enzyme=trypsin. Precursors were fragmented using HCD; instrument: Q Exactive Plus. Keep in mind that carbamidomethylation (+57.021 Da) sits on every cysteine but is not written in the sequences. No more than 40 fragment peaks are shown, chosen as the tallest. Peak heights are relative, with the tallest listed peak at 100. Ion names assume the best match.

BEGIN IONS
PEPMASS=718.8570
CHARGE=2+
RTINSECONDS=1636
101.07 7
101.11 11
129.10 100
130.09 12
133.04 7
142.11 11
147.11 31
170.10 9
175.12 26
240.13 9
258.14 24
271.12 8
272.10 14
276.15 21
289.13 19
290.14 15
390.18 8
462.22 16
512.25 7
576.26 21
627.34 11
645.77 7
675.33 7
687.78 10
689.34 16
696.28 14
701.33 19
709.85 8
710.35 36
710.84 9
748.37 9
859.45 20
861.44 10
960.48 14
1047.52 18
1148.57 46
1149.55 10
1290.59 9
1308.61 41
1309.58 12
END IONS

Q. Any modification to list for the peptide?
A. No modification to report.

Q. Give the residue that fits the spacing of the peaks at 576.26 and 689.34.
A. A residue mass of 113.08, that of leucine or isoleucine (L/I), matches the observed gap of 113.08.

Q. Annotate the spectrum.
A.
147.11	y1 +K
276.15	y2 +E
462.22	y4 +GE
576.26	y5 +N
689.34	y6 +L
859.45	y8 +GL
960.48	y9 +T
1047.52	y10 +S
1148.57	y11 +T
1308.61	y12 +C
289.13	b2 +KC
390.18	b3 +T
748.37	b7
861.44	b8 +L
1290.59	b12
129.10	y1-H2O
130.09	y1-NH3
258.14	y2-H2O
271.12	b2-H2O
272.10	b2-NH3
101.11	a1
709.85	prec-H2O++
710.35	prec-NH3++
133.04	imm(C(cam))

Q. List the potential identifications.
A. KCTSTGLLNGEEK
Reliability: 0.99

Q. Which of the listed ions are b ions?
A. b2, b3, b7, b8 and b12.

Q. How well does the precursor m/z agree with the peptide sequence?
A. Compared with the calculated m/z (718.8561), the error amounts to +1.2 ppm.

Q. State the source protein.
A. Vesicle transport v-SNARE N-terminal domain-containing protein (Mp_1g12970, A0AAF6APK3), residues 22 to 34 (not unique: other genes encoding it, 1).

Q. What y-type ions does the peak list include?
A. y1, y2, y4, y5, y6, y8, y9, y10, y11 and y12.